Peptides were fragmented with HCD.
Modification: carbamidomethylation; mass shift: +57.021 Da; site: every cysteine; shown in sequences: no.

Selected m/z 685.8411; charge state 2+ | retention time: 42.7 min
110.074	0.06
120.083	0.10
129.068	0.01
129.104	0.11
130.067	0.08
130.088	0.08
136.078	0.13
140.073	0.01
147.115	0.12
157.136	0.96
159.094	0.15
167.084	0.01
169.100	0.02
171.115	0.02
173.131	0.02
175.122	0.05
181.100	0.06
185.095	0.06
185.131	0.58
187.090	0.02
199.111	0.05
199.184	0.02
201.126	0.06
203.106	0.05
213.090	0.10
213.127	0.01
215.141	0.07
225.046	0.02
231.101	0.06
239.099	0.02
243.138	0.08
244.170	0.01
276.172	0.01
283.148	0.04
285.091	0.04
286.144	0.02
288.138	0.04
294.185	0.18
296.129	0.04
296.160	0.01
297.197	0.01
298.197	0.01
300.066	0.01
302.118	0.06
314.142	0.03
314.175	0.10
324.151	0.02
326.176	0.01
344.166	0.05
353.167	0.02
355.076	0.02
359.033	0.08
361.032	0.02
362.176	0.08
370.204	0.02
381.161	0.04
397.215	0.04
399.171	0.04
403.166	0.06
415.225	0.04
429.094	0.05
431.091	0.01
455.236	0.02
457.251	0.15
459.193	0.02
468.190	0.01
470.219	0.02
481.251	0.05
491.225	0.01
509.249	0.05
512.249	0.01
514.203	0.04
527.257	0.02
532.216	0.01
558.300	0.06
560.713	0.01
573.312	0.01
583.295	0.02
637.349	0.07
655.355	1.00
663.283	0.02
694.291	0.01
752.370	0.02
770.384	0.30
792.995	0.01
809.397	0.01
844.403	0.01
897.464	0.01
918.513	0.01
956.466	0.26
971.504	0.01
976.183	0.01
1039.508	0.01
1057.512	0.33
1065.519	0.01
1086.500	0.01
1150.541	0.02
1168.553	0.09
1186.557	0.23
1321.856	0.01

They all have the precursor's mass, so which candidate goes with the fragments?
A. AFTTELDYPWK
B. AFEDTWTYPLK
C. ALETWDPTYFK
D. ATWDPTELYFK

C
A count of matched b and y ions gives 1 for A, 1 for B, 12 for C and 4 for D.

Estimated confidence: 99%
Peak identities:
- y1, 147.115
- y2, 294.185
- y3, 457.251
- y4, 558.300
- y5, 655.355
- y6, 770.384
- y7, 956.466
- y8, 1057.512
- y9, 1186.557
- b2, 185.131
- b3, 314.175
- b4, 415.225
- y1-18, 129.104
- y1-17, 130.088
- y2-18, 276.172
- y5-18, 637.349
- y6-18, 752.370
- y7-17(2+), 470.219
- y8-18, 1039.508
- y9-18, 1168.553
- b4-18, 397.215
- b5-18, 583.295
- a2, 157.136
- PT-28 internal, 171.115
- PT-18 internal, 181.100
- DP-28 internal, 185.095
- PT internal, 199.111
- ET-28 internal, 203.106
- DP internal, 213.090
- LE-28 internal, 215.141
- ET internal, 231.101
- LE internal, 243.138
- TW internal, 288.138
- DPT-18 internal, 296.129
- WD internal, 302.118
- DPT internal, 314.142
- PTY-18 internal, 344.166
- PTY internal, 362.176
- WDP internal, 399.171
- TWD internal, 403.166
- PTYF internal, 509.249
- ETWD internal, 532.216
- F immonium, 120.083
- Y immonium, 136.078
- W immonium, 159.094